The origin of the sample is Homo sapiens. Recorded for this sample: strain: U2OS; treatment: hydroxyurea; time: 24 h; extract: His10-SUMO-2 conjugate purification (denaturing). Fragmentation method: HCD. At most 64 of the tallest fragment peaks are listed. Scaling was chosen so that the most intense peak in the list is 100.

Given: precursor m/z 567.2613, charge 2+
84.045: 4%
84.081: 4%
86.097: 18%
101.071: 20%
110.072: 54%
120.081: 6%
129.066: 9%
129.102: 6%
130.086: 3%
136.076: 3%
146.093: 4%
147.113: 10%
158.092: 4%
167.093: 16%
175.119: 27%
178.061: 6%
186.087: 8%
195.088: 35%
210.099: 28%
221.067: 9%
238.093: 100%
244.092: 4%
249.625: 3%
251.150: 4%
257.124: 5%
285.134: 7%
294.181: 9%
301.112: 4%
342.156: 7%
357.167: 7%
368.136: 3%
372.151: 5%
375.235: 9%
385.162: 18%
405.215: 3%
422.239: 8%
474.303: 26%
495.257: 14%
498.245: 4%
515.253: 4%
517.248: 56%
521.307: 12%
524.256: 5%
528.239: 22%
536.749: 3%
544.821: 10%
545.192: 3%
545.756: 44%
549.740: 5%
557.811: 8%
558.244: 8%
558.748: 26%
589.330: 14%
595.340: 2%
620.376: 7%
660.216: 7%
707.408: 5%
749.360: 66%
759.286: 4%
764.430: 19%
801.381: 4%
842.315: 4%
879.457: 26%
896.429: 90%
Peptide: [Carbamyl]-GHFC[Carbamidomethyl]DVTVR
Estimated probability: 99%
Other candidates: nothing close
Chemical formula: C47H72N16O15S
Calculated mass: 1132.5084 Da
Precursor mass error: -0.3 ppm
Share of listed intensity explained: 57%
Bond coverage: 7 of 8
Marked peaks: imm H at 110.072, imm F at 120.081, y1-NH3 at 158.092, y1 at 175.119, a2 at 210.099, b2 at 238.093, int(HF) at 285.134, a3 at 357.167, y3 at 375.235, b3 at 385.162, y4 at 474.303, y8²⁺ at 517.248, b4 at 545.192, p-NH3²⁺ at 558.748, y5 at 589.330, b5 at 660.216, y6 at 749.360, b6 at 759.286, y7 at 896.429